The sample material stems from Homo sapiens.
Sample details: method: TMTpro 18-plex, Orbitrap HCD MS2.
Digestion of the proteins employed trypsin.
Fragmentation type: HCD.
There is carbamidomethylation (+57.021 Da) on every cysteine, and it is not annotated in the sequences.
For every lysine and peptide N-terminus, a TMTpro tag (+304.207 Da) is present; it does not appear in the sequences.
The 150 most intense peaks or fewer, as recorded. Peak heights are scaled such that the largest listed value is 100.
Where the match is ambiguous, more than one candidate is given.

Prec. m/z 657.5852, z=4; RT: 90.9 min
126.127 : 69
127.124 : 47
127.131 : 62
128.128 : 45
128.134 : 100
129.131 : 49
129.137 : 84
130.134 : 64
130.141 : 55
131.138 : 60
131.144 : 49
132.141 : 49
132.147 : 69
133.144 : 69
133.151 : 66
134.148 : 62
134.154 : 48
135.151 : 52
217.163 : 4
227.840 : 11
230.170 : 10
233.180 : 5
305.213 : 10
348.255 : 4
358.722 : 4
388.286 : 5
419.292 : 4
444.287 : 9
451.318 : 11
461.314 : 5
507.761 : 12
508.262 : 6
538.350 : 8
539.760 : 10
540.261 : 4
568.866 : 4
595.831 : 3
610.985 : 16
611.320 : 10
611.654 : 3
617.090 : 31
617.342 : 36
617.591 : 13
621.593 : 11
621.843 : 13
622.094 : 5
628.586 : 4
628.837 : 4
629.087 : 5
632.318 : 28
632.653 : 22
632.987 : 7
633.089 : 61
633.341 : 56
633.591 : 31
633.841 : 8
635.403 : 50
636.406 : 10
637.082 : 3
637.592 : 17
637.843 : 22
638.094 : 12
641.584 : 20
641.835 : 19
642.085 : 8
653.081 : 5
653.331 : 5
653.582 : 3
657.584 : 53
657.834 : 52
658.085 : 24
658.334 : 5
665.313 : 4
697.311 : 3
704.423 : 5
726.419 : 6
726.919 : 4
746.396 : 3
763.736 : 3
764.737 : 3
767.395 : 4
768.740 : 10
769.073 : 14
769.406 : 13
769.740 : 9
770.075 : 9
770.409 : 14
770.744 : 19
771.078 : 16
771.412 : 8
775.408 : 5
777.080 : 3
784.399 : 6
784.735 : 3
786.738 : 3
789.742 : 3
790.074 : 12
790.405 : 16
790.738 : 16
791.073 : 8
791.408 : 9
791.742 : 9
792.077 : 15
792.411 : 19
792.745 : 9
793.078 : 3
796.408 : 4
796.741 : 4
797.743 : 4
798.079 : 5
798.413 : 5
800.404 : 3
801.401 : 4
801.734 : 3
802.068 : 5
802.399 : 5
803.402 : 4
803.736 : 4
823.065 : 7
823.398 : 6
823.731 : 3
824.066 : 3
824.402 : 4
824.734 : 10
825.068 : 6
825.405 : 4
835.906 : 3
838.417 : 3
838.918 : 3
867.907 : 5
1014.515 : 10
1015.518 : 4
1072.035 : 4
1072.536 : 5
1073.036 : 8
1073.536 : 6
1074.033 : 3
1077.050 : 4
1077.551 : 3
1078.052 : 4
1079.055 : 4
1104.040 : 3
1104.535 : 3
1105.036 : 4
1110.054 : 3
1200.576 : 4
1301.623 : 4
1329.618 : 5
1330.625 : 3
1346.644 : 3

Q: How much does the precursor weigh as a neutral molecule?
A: First m/z − 1.00728, then × 4: 2626.312 Da.

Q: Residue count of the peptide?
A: 14 residues long.

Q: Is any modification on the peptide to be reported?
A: Yes, it is modified: oxidation on M3 and phosphorylation on S11.

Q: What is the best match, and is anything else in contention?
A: RPM(ox)EEDGEEKS(ph)PSK
Probability correct: 99%

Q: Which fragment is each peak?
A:
- y_1, 451.318
- y_2, 538.350
- y_3, 635.403
- y_8^2, 775.408
- b_1, 461.314
- b_6^2, 539.760
- b_9^2, 697.311
- y_4-H3PO4, 704.423
- y_5-H3PO4^2, 568.866
- y_8-H3PO4^2, 726.419
- b_6-CH4SO, 1014.515
- b_8-CH4SO, 1200.576
- b_9-CH4SO, 1329.618
- p-H3PO4^4, 633.089
- p-CH4SO^4, 641.584
- p-H2O^4, 653.081
- p-NH3^4, 653.331
- p^4, 657.584
- whole tag, 305.213
- reporter, 126.127
- reporter, 127.124
- reporter, 127.131
- reporter, 128.128
- reporter, 128.134
- reporter, 129.131
- reporter, 129.137
- reporter, 130.134
- reporter, 130.141
- reporter, 131.138
- reporter, 131.144
- reporter, 132.141
- reporter, 132.147
- reporter, 133.144
- reporter, 133.151
- reporter, 134.148
- reporter, 134.154
- reporter, 135.151
- b_6^2 M+1, 540.261
- p-H3PO4^4 M+1, 633.341
- p-H3PO4^4 M+2, 633.591
- p-H3PO4^4 M+3, 633.841
- y_3 M+1, 636.406
- p-CH4SO^4 M+1, 641.835
- p-CH4SO^4 M+2, 642.085
- p-NH3^4 M+1, 653.582
- p^4 M+1, 657.834
- p^4 M+2, 658.085
- p^4 M+3, 658.334
- y_8-H3PO4^2 M+1, 726.919
- b_6-CH4SO M+1, 1015.518
- b_9-CH4SO M+1, 1330.625

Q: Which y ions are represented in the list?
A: y1, y2, y3 and y8.

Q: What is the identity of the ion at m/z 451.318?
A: It is y_1 at m/z 451.318: the last residue (K), charge 1+.